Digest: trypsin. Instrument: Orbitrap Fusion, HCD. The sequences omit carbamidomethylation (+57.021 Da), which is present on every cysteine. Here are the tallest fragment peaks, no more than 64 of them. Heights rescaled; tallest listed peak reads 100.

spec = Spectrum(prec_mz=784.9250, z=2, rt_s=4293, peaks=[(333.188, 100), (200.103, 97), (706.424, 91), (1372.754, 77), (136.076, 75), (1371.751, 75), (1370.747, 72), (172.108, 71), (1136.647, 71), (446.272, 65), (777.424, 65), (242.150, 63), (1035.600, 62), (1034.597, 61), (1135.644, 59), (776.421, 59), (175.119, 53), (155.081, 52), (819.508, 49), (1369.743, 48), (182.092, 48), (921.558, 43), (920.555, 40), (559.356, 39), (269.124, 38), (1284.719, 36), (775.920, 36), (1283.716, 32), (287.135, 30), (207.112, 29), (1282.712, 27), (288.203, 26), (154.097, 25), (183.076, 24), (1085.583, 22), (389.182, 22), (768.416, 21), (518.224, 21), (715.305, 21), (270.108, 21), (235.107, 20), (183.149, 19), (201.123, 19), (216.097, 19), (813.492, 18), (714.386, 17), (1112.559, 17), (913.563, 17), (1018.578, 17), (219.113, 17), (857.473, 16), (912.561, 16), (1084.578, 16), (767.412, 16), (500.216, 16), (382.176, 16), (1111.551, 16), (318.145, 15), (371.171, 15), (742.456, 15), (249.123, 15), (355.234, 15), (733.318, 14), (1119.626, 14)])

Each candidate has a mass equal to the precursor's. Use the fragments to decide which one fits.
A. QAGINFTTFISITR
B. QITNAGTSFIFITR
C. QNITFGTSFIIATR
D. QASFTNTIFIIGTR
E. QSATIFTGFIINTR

Option: D; peptide: QASFTNTIFIIGTR.

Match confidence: secure, 99%
Fragment matches: 172.108 is a2 | 175.119 is y1 | 182.092 is b2-H2O | 183.076 is b2-NH3 | 200.103 is b2 | 207.112 is internal SF-CO | 216.097 is internal TN | 235.107 is internal SF | 249.123 is internal FT | 269.124 is b3-H2O | 270.108 is b3-NH3 | 287.135 is b3 | 333.188 is y3 | 446.272 is y4 | 518.224 is b5-NH3 | 559.356 is y5 | 706.424 is y6 | 733.318 is b7-NH3 | 775.920 is precursor-H2O++ | 776.421 is precursor-H2O++ M+1 | 819.508 is y7 | 920.555 is y8 | 921.558 is y8 M+1 | 1034.597 is y9 | 1035.600 is y9 M+1 | 1135.644 is y10 | 1136.647 is y10 M+1 | 1282.712 is y11 | 1283.716 is y11 M+1 | 1284.719 is y11 M+2 | 1369.743 is y12 | 1370.747 is y12 M+1 | 1371.751 is y12 M+2 | 1372.754 is y12 M+3